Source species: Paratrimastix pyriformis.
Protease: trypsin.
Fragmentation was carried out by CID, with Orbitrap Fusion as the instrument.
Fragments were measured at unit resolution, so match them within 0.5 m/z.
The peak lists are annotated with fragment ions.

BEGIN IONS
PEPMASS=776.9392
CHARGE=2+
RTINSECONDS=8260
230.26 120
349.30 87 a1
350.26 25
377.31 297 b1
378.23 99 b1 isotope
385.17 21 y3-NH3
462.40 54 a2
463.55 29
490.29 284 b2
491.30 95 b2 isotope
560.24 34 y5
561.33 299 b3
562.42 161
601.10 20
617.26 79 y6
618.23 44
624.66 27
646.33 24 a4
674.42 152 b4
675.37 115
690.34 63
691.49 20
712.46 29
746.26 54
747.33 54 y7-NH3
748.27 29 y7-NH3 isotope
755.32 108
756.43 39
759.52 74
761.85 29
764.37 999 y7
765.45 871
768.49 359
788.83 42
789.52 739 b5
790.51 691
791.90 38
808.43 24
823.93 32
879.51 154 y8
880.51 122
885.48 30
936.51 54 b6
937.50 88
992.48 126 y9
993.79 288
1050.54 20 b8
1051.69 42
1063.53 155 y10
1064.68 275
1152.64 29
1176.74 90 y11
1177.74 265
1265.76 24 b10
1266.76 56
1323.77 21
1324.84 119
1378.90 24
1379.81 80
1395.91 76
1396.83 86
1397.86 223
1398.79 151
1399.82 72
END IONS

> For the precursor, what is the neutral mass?
1551.864 Da, which is the difference m/z − 1.00728 multiplied by 2.

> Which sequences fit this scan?
(+229.16)-FLALDFGGTNLR [99%]